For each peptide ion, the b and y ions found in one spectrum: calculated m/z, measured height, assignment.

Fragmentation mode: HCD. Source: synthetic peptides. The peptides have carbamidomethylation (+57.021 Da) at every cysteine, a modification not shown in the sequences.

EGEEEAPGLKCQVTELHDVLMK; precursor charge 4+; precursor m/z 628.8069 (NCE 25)
147.1128 | 3 y(1),
187.0713 | 3 b(2),
278.1533 | 1 y(2),
316.1139 | 2 b(3),
371.6995 | 1 y(6)++,
428.2415 | 3 y(7)++,
490.3058 | 1 y(4),
491.5794 | 1 y(12)+++,
534.2777 | 5 y(13)+++,
543.2866 | 4 y(9)++,
571.9724 | 1 y(14)+++,
590.9796 | 6 y(15)+++,
592.8208 | 3 y(10)++,
605.3327 | 3 y(5),
623.3304 | 100 y(16)+++,
647.0095 | 56 y(17)+++,
656.8501 | 1 y(11)++,
690.0237 | 25 y(18)+++,
733.0379 | 14 y(19)+++,
736.8654 | 3 y(12)++,
742.3916 | 4 y(6),
764.8510 | 1 b(14)++,
776.0521 | 4 y(20)+++,
795.0593 | 2 y(21)+++,
800.9129 | 2 y(13)++,
885.9657 | 2 y(15)++,
934.4921 | 5 y(16)++,
1085.5659 | 1 y(9)

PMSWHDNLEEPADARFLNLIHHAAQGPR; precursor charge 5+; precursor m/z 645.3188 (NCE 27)
175.1190 | 1 y(1),
229.1005 | 9 b(2),
272.1717 | 1 y(2),
316.1326 | 2 b(3),
320.1390 | 6 b(5)++,
329.1932 | 1 y(3),
368.6961 | 30 y(7)++,
377.6525 | 13 b(6)++,
434.6740 | 17 b(7)++,
437.2256 | 16 y(8)++,
457.2518 | 2 y(4),
491.2160 | 9 b(8)++,
493.7676 | 2 y(9)++,
502.2119 | 1 b(4),
528.2889 | 9 y(5),
543.9744 | 1 y(14)+++,
550.3096 | 1 y(10)++,
555.7373 | 13 b(9)++,
567.6534 | 100 y(15)+++,
599.3260 | 21 y(6),
605.9957 | 3 y(16)+++,
607.3311 | 1 y(11)++,
620.2586 | 16 b(10)++,
629.6747 | 2 y(17)+++,
639.2708 | 2 b(5),
662.0256 | 51 y(18)+++,
668.7850 | 1 b(11)++,
704.3035 | 1 b(12)++,
705.0399 | 17 y(19)+++,
708.6583 | 2 b(18)+++,
736.3849 | 12 y(7),
737.4073 | 5 y(13)++,
746.3530 | 1 b(19)+++,
748.0540 | 24 y(20)+++,
754.2977 | 2 b(6),
761.8170 | 10 b(13)++,
785.7487 | 8 y(21)+++,
823.7631 | 6 y(22)+++,
829.7340 | 2 b(21)+++,
862.1053 | 5 y(23)+++,
868.3406 | 3 b(7),
873.4438 | 5 y(8),
907.7917 | 1 y(24)+++,
981.4247 | 2 b(8),
992.5349 | 2 y(18)++,
1062.4838 | 2 b(18)++,
1110.4673 | 3 b(9),
1119.0259 | 3 b(19)++,
1121.5774 | 1 y(20)++,
1175.5679 | 2 b(20)++,
1239.5099 | 5 b(10)

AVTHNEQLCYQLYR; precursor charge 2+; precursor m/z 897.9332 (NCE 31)
171.1128 | 10 b(2),
175.1190 | 22 y(1),
338.1823 | 12 y(2),
409.2194 | 9 b(4),
451.2664 | 10 y(3),
523.2623 | 14 b(5),
579.3250 | 10 y(4),
652.3049 | 11 b(6),
742.3882 | 15 y(5),
762.3566 | 52 y(11)++,
780.3635 | 9 b(7),
812.8805 | 31 y(12)++,
893.4476 | 6 b(8),
902.4189 | 33 y(6),
1015.5030 | 36 y(7),
1143.5615 | 43 y(8),
1216.5415 | 5 b(10),
1272.6041 | 53 y(9),
1386.6471 | 100 y(10),
1523.7059 | 19 y(11),
1624.7537 | 8 y(12)

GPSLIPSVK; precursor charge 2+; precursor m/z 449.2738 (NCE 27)
147.1128 | 6 y(1),
155.0815 | 36 b(2),
215.6366 | 1 y(4)++,
242.1135 | 19 b(3),
246.1812 | 4 y(2),
272.1787 | 2 y(5)++,
333.2133 | 4 y(3),
355.1976 | 8 b(4),
372.2367 | 1 y(7)++,
420.7631 | 29 y(8)++,
430.2660 | 100 y(4),
468.2816 | 5 b(5),
543.3501 | 46 y(5),
565.3344 | 1 b(6),
652.3665 | 1 b(7),
656.4341 | 22 y(6),
743.4662 | 66 y(7),
751.4349 | 1 b(8),
840.5189 | 1 y(8)